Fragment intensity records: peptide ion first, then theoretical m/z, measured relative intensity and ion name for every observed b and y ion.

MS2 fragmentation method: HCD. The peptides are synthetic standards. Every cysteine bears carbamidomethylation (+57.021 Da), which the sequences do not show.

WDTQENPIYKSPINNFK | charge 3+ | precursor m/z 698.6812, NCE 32
147.113 25 y1
294.181 30 y2
302.114 42 b2
403.161 10 b3
408.224 13 y3
522.267 34 y4
555.801 7 y9(2+)
660.869 55 y11(2+)
717.891 29 y12(2+)
732.404 100 y6
782.412 31 y13(2+)
819.436 99 y7
846.441 22 y14(2+)
896.965 73 y15(2+)
900.931 25 b15(2+)
947.531 38 y8
954.479 55 y16(2+)
1110.594 65 y9
1320.731 43 y11

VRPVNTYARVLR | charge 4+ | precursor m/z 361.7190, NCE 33
175.119 75 y1
256.177 57 b2
272.190 12 y4(2+)
283.674 3 b5(2+)
288.203 28 y2
307.708 100 y5(2+)
353.230 18 b3
387.271 28 y3
389.240 99 y6(2+)
439.764 90 y7(2+)
448.933 15 y11(3+)
452.298 50 b4
496.785 49 y8(2+)
529.299 4 b9(2+)
546.320 8 y9(2+)
566.341 31 b5
594.846 6 y10(2+)
614.410 3 y5
667.389 3 b6
777.473 3 y6

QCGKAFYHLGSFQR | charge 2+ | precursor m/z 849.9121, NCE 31
175.119 31 y1
289.096 22 b2
303.178 9 y2
346.118 7 b3
450.246 8 y3
474.213 8 b4
537.278 12 y4
545.250 9 b5
577.791 4 y9(2+)
594.299 89 y5
613.309 7 y10(2+)
677.357 11 y11(2+)
692.318 7 b6
705.867 28 y12(2+)
707.383 71 y6
785.883 20 y13(2+)
844.442 100 y7
992.441 4 b8
1007.506 85 y8
1105.525 6 b9
1154.574 81 y9
1225.611 84 y10
1353.706 8 y11
1410.728 32 y12
1524.705 4 b13

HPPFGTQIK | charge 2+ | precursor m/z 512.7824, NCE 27
147.113 4 y1
235.119 19 b2
260.197 2 y2
395.727 6 y7(2+)
444.253 100 y8(2+)
546.325 1 y5
693.393 2 y6
765.368 4 b7
790.446 21 y7
878.452 3 b8
887.499 17 y8

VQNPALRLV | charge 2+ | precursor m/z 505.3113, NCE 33
228.134 41 b2
334.726 11 y6(2+)
342.177 8 b3
387.271 6 y3
446.772 7 b8(2+)
500.355 8 y4
571.393 7 y5
668.445 90 y6
782.488 100 y7
910.547 4 y8

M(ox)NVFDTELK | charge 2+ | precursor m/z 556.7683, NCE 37
147.113 55 y1
260.197 100 y2
262.086 96 b2
361.154 58 b3
389.239 16 y3
490.287 61 y4
508.222 1 b4
605.314 48 y5
752.383 78 y6
851.451 21 y7
965.494 7 y8

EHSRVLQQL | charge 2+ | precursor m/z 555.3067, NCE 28
132.102 11 y1
260.160 36 y2
267.109 51 b2
305.159 3 b5(2+)
361.701 5 b6(2+)
388.219 14 y3
425.730 57 b7(2+)
489.759 78 b8(2+)
490.785 25 y8(2+)
501.303 2 y4
510.242 9 b4
600.372 2 y5
609.310 12 b5
722.394 48 b6
756.473 8 y6
843.505 74 y7
850.453 100 b7
978.512 13 b8

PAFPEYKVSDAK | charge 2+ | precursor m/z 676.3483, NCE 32
147.113 8 y1
169.097 100 b2
218.150 27 y2
316.166 28 b3
333.177 2 y3
413.218 2 b4
420.209 7 y4
518.769 31 y9(2+)
519.277 23 y5
542.261 2 b5
592.303 20 y10(2+)
627.822 2 y11(2+)
647.372 7 y6
705.324 3 b6
810.436 13 y7
833.419 2 b7
932.488 2 b8
939.478 9 y8
1019.520 4 b9
1036.531 78 y9
1134.547 5 b10
1183.599 12 y10
1254.636 6 y11